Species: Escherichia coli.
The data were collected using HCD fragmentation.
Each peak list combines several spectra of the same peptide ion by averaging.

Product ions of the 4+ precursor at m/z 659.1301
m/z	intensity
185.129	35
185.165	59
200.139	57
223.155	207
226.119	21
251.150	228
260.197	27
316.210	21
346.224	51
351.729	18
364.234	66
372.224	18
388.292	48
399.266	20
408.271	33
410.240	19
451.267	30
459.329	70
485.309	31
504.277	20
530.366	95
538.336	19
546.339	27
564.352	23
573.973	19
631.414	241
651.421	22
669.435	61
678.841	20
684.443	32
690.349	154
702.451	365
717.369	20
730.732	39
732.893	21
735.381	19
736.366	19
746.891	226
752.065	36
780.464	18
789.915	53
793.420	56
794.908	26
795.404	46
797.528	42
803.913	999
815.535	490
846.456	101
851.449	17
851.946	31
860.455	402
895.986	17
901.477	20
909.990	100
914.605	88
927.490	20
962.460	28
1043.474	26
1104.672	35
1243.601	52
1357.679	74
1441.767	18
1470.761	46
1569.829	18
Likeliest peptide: HIISINDLSRDDLNLVLATAAKLK (high)
PTMs: none | Chemical formula: C116H201N33O36 | Protein match: Aspartate carbamoyltransferase catalytic subunit (pyrB, P0A786) | Taxon: Escherichia coli | Residues whose order the peaks leave open: H1-I2, N6-D7, L8-D12, L23-K24
Assigned peaks: 803.913 = b14++, 815.535 = y8, 860.455 = b15++, 702.451 = y7, 631.414 = y6, 251.150 = b2, 746.891 = b13++, 223.155 = a2, 690.349 = b12++, 909.990 = b16++, 530.366 = y5, 914.605 = y9, 459.329 = y4, 364.234 = b3, 200.139 = int. AK, 793.420 = b7, 346.224 = b3-H2O, 388.292 = y3, 795.404 = b14-NH3++, 797.528 = y8-H2O, 185.129 = int. LA, 408.271 = y8++, 684.443 = y7-H2O, 851.946 = b15-NH3++, 451.267 = b4, 260.197 = y2, 546.339 = b5-H2O, 794.908 = b14-H2O++, 564.352 = b5, 316.210 = y6++, 901.477 = b16-NH3++, 399.266 = y8-H2O++, 573.973 = b15+++, 372.224 = int. TAAK, 351.729 = y7++, 851.449 = b15-H2O++